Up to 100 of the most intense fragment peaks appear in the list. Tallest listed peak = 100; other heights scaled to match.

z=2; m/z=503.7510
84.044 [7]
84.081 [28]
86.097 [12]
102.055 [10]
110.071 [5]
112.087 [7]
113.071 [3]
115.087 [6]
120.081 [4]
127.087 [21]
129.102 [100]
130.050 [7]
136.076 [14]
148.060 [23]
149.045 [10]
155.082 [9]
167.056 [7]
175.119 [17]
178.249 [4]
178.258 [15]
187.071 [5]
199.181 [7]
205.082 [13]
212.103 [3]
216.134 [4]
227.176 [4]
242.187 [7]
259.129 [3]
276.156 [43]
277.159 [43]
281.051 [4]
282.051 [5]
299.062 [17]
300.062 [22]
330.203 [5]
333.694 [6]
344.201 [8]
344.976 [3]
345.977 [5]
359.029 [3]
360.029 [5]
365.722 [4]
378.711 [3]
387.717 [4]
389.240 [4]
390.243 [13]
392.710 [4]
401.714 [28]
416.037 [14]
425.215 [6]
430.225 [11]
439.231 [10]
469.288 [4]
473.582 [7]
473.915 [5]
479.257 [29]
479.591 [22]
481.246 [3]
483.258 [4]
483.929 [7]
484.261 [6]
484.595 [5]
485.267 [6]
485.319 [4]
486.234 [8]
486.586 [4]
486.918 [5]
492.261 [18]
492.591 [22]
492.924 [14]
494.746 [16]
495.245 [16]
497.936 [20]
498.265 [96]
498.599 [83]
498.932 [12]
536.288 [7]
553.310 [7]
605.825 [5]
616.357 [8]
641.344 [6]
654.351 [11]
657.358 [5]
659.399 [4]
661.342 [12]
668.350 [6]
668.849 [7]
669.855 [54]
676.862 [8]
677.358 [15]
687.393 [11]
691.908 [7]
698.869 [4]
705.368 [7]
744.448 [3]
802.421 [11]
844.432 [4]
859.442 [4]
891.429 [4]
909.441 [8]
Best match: PSRKFADGE (90%)
Mods: none | Mass error: -0.5 ppm | Explained intensity: 19% | Backbone bonds with an ion: 6 of 8 | Protein: Delta(14)-sterol reductase LBR (LBR, Q14739) | Position in protein: 2-10 | Neutral mass: 1005.487 Da
Fragment assignments: b7++ = 401.714; K-NH3 immonium = 84.081; y1 = 148.060; p-H2O++ iso1 = 495.245; p-H2O++ = 494.746; y2 = 205.082; b6 = 687.393; b7 = 802.421; b8++ = 430.225; E immonium = 102.055; y8 = 909.441; b5 = 616.357; b6++ = 344.201; R-NH3 immonium = 112.087; y1-H2O = 130.050; E-H2O immonium = 84.044; y2-H2O = 187.071; y8-H2O = 891.429; a6 = 659.399; b8 = 859.442; F immonium = 120.081; b4 = 469.288; b7-H2O++ = 392.710

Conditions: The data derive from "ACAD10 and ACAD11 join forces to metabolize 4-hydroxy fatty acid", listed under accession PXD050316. The sample comes from Homo sapiens. Experimental condition: material: cell lysate affinity pull-down; extract: anti-HA pull-down. Proteolytic enzyme: Glu-C. Instrument used: Orbitrap Fusion Lumos. Fragmentation used: HCD.